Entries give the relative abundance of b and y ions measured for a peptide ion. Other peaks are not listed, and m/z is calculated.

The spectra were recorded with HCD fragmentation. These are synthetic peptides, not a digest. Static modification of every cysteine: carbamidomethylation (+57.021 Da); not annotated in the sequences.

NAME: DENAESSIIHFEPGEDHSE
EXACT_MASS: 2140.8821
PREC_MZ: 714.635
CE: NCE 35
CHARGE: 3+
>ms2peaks
[148.060, 28%](y1+) [235.092, 12%](y2+) [244.093, 7%](y4++) [245.077, 100%](b2+) [359.120, 46%](b3+)
[372.151, 28%](y3+) [385.651, 6%](y7++) [430.157, 16%](b4+) [487.178, 12%](y4+) [592.236, 23%](y10++)
[616.221, 3%](y5+) [648.778, 6%](y11++) [673.242, 4%](y6+) [748.836, 3%](y13++) [770.295, 62%](y7+)
[792.352, 14%](y14++) [856.874, 7%](y15++) [892.392, 4%](y16++) [899.338, 9%](y8+) [949.414, 3%](y17++)
[1046.406, 14%](y9+) [1183.465, 14%](y10+) [1296.549, 4%](y11+)

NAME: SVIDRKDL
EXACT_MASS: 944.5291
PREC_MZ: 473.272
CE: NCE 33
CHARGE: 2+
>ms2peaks
[132.102, 3%](y1+) [187.108, 23%](b2+) [247.129, 2%](y2+) [266.166, 2%](y4++) [323.680, 6%](y5++)
[375.224, 2%](y3+) [380.222, 18%](y6++) [407.725, 5%](b7++) [429.756, 6%](y7++) [531.325, 15%](y4+)
[646.352, 57%](y5+) [699.415, 5%](b6+) [759.436, 100%](y6+) [814.442, 3%](b7+) [858.504, 2%](y7+)

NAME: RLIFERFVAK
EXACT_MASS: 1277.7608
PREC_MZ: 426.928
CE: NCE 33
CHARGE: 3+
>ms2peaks
[147.113, 83%](y1+) [218.150, 17%](y2+) [270.192, 17%](b2+) [317.218, 10%](y3+) [383.277, 21%](b3+)
[408.248, 100%](b6++) [481.782, 90%](b7++) [505.295, 5%](y8++) [530.345, 9%](b4+) [531.316, 83%](b8++)
[566.835, 72%](b9++) [659.388, 16%](b5+) [1061.625, 7%](b8+)

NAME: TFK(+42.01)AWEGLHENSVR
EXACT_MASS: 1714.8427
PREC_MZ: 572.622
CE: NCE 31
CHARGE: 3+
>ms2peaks
[159.092, 5%](immonium W) [175.119, 9%](y1+) [249.123, 15%](b2+) [361.219, 4%](y3+) [371.186, 20%](y6++)
[419.229, 22%](b3+) [427.728, 4%](y7++) [456.238, 26%](y8++) [475.262, 15%](y4+) [490.266, 6%](b4+)
[520.760, 20%](y9++) [604.305, 31%](y5+) [613.799, 65%](y10++) [649.318, 100%](y11++) [734.371, 81%](y12++)
[741.364, 47%](y6+) [807.905, 5%](y13++) [854.448, 8%](y7+) [911.469, 46%](y8+) [1040.512, 34%](y9+)
[1226.591, 22%](y10+) [1297.628, 9%](y11+)

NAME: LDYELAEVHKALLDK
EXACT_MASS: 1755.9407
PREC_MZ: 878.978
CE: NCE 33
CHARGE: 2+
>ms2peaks
[147.113, 53%](y1+) [229.118, 37%](b2+) [262.140, 34%](y2+) [375.224, 31%](y3+) [392.182, 35%](b3+)
[521.224, 68%](b4+) [559.345, 29%](y5+) [618.869, 26%](y11++) [687.440, 32%](y6+) [705.345, 23%](b6+)
[764.922, 35%](y13++) [805.925, 21%](b14++) [822.436, 18%](y14++) [824.499, 71%](y7+) [834.388, 24%](b7+)
[923.567, 33%](y8+) [1052.610, 45%](y9+) [1123.647, 100%](y10+) [1236.731, 30%](y11+) [1365.774, 24%](y12+)

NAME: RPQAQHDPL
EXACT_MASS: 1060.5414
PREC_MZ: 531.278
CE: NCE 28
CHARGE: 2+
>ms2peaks
[229.155, 90%](y2+) [254.161, 2%](b2+) [344.182, 11%](y3+) [359.691, 6%](b6++) [382.220, 1%](b3+)
[417.204, 76%](b7++) [453.257, 2%](b4+) [465.731, 11%](b8++) [481.241, 3%](y4+) [581.315, 9%](b5+)
[718.374, 18%](b6+) [833.401, 100%](b7+)

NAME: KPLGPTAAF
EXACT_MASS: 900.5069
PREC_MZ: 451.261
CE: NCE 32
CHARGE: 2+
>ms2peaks
[166.086, 100%](y1+) [226.155, 3%](b2+) [237.123, 22%](y2+) [297.684, 1%](b6++) [333.203, 3%](b7++)
[339.239, 8%](b3+) [396.261, 4%](b4+) [594.361, 11%](b6+) [665.398, 69%](b7+) [736.435, 54%](b8+)

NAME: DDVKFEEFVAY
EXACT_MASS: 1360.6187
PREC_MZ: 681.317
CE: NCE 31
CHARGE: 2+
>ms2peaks
[182.081, 100%](y1+) [231.061, 4%](b2+) [253.118, 80%](y2+) [330.130, 5%](b3+) [352.187, 3%](y3+)
[432.193, 5%](b7++) [458.225, 5%](b4+) [505.727, 3%](b8++) [605.293, 11%](b5+) [734.336, 11%](b6+)
[863.378, 50%](b7+) [1010.447, 60%](b8+) [1109.515, 14%](b9+) [1180.552, 5%](b10+)

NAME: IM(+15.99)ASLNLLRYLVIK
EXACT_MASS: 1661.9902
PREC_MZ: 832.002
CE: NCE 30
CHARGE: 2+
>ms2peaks
[147.113, 66%](y1+) [260.197, 100%](y2+) [261.127, 51%](b2+) [332.164, 10%](b3+) [359.265, 26%](y3+)
[514.800, 7%](b9++) [532.280, 23%](b5+) [596.331, 70%](b10++) [652.873, 13%](b11++) [701.943, 10%](y12++)
[702.408, 24%](b12++) [775.460, 12%](y13++) [791.514, 26%](y6+) [1131.725, 25%](y9+) [1304.740, 9%](b11+)
[1402.878, 42%](y12+) [1403.808, 78%](b12+) [1516.892, 10%](b13+)

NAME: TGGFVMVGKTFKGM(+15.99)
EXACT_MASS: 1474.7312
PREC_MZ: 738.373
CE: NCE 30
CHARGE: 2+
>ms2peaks
[159.076, 15%](b2+) [166.053, 4%](y1+) [216.098, 36%](b3+) [223.075, 9%](y2+) [351.170, 8%](y3+)
[363.166, 76%](b4+) [442.239, 8%](y8++) [462.235, 48%](b5+) [498.238, 6%](y4+) [507.759, 8%](y9++)
[557.293, 24%](y10++) [593.275, 29%](b6+) [599.286, 24%](y5+) [627.339, 6%](b12++) [630.828, 9%](y11++)
[659.338, 11%](y12++) [687.849, 21%](y13++) [692.344, 16%](b7+) [727.381, 13%](y6+) [784.402, 100%](y7+)
[883.471, 60%](y8+) [1014.511, 80%](y9+) [1113.579, 35%](y10+)